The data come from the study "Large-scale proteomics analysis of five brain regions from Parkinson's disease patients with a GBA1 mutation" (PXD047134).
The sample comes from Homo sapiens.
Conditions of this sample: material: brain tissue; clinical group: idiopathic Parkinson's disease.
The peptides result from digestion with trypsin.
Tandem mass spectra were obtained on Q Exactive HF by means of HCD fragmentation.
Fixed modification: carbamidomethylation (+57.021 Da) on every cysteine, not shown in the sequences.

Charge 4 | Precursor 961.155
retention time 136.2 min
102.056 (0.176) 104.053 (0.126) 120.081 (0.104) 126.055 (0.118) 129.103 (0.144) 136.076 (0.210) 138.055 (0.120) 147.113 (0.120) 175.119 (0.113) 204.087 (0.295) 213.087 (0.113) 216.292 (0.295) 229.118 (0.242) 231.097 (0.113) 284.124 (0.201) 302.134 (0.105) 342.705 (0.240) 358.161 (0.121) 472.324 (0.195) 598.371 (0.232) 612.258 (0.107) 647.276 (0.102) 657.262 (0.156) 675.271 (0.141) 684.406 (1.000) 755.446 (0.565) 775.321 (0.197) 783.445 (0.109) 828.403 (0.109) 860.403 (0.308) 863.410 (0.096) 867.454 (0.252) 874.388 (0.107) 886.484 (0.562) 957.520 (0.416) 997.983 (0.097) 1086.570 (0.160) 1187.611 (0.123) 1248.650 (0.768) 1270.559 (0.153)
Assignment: IDEPSTPYHSMMGDDEDACSDTEATEAMAPDILAR
How sure: high
Modifications: only the fixed ones
Intensity explained: 54%
Source protein: Protein phosphatase inhibitor 2 (PPP1R2, P41236)
Residues: 68-102
Order not shown by the fragments: I1-D2, P4-A24, P30-D31, I32-A34
Labelled peaks: y1 = 175.119; y4 = 472.324; y6 = 684.406; y6²⁺ = 342.705; y7 = 755.446; y8 = 886.484; y9 = 957.520; y10 = 1086.570; y11 = 1187.611; b2 = 229.118; b3 = 358.161; internal PD = 213.087; internal TE = 231.097; internal APD = 284.124; internal TEA = 302.134; Imm-E = 102.056; Imm-M = 104.053; Imm-Y = 136.076